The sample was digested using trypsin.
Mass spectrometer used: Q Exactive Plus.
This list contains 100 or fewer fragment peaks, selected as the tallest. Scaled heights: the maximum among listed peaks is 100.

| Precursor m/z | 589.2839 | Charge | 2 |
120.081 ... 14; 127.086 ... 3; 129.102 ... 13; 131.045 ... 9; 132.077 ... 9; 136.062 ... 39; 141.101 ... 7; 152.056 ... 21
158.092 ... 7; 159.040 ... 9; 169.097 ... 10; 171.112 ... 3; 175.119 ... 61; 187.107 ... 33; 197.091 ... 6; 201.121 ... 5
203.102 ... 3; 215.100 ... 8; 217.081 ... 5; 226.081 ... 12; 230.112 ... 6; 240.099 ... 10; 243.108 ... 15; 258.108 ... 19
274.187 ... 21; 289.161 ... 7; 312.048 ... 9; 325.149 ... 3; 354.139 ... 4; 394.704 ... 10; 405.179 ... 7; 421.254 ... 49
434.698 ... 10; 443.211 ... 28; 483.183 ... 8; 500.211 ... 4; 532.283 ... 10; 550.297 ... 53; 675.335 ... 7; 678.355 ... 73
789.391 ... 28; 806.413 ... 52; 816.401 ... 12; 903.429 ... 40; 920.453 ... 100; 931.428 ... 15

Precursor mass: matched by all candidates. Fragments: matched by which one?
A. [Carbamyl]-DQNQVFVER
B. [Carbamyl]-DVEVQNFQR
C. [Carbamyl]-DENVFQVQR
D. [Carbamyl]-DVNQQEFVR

D, peptide [Carbamyl]-DVNQQEFVR.

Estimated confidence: 0.85
Ions assigned:
imm(F): 120.081
a1: 131.045
y1-NH3: 158.092
b1: 159.040
y1: 175.119
a2: 230.112
b2-H2O: 240.099
internal NQ: 243.108
b2: 258.108
y2: 274.187
b3-H2O: 354.139
y6-H2O²⁺: 394.704
y3: 421.254
b4-NH3: 483.183
b4: 500.211
y4-H2O: 532.283
y4: 550.297
y5: 678.355
y6-NH3: 789.391
y6: 806.413
y7-NH3: 903.429
y7: 920.453